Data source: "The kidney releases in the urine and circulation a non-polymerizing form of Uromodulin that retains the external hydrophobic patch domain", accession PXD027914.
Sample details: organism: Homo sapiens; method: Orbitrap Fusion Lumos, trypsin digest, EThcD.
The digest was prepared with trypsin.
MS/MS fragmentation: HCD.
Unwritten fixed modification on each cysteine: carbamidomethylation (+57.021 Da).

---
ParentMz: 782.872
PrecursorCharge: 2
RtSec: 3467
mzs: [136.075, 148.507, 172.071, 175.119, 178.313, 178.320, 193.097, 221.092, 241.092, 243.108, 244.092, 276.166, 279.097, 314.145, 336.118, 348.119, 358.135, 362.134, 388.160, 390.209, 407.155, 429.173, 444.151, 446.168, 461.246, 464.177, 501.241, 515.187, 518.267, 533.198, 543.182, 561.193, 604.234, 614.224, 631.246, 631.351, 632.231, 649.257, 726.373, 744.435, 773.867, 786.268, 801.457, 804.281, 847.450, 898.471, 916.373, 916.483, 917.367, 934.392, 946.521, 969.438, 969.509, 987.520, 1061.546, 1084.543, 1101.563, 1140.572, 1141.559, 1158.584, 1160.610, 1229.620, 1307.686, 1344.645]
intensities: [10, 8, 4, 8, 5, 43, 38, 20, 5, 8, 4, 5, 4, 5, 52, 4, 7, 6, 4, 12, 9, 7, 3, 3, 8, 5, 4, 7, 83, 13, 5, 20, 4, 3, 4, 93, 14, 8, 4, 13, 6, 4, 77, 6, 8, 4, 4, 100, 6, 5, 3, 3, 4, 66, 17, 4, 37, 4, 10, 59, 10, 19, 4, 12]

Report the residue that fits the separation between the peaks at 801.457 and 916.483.
Taking the difference yields 115.026, in agreement with aspartate (D), residue mass 115.027.

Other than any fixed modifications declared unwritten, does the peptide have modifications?
Nope.

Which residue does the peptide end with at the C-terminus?
It is arginine (R).

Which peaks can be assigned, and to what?
175.119 y1 +R | 276.166 y2 +T | 390.209 y3 +N | 461.246 y4 +A | 518.267 y5 +G | 631.351 y6 +I | 744.435 y7 +I | 801.457 y8 +G | 916.483 y9 +D | 987.520 y10 +A | 1101.563 y11 +N | 1158.584 y12 +G | 1229.620 y13 +A | 1344.645 y14 +D | 221.092 b2 +GY | 336.118 b3 +D | 407.155 b4 +A | 464.177 b5 +G | 649.257 b7 +NA | 934.392 b10 +DGI | 501.241 y5-NH3 | 898.471 y9-H2O | 969.509 y10-H2O | 1084.543 y11-NH3 | 1140.572 y12-H2O | 1141.559 y12-NH3 | 446.168 b5-H2O | 561.193 b6-NH3 | 631.246 b7-H2O | 632.231 b7-NH3 | 804.281 b9-NH3 | 916.373 b10-H2O | 917.367 b10-NH3 | 193.097 a2 | 773.867 prec-H2O++ | 172.071 internal GN | 243.108 internal AGN | 244.092 internal DAG | 279.097 internal YD | 314.145 internal AGNA | 358.135 internal DAGN | 136.075 Y immonium

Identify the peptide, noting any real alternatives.
GYDAGNADGIIGANTR - 99%